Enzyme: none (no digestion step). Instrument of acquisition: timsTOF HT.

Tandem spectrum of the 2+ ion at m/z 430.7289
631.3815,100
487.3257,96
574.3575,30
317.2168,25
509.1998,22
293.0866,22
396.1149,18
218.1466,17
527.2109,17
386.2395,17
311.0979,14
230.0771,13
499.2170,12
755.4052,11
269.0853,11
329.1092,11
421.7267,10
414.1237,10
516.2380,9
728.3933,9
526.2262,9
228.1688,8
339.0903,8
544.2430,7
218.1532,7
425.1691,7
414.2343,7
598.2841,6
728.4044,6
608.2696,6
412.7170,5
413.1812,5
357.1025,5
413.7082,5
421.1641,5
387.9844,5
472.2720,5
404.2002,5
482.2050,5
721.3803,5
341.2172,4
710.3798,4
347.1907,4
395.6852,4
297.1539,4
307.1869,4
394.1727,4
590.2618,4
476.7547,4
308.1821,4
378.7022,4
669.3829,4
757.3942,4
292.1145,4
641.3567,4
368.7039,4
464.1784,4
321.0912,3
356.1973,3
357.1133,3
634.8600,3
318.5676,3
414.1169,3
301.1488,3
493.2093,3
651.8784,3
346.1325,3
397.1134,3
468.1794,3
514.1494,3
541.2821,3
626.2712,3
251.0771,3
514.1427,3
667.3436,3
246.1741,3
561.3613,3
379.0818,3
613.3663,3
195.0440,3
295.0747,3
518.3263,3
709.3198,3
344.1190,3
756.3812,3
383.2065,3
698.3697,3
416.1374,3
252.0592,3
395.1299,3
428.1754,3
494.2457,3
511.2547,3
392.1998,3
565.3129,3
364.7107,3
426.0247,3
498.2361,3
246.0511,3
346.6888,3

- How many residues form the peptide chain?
  The peptide is 9 residues long.

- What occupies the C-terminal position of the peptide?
  Residue: alanine (A).

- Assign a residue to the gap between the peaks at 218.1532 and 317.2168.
  Taking the difference yields 99.0636, in agreement with valine (V), residue mass 99.0684.

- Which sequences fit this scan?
  DNGSGLVKA, probability 0.99

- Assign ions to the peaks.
  - y(2), 218.15
- b(2), 230.08
- b(3)-H2O, 269.09
- y(7)-H2O++, 307.19
- y(3), 317.22
- b(4)-NH3, 357.10
- b(5)-NH3, 414.12
- p-H2O++, 421.73
- y(5), 487.33
- b(6)-H2O, 526.23
- b(6)-NH3, 527.21
- b(6), 544.24
- y(6), 574.36
- y(7)-H2O, 613.37
- b(7)-NH3, 626.27
- y(7), 631.38
- y(8)-NH3, 728.39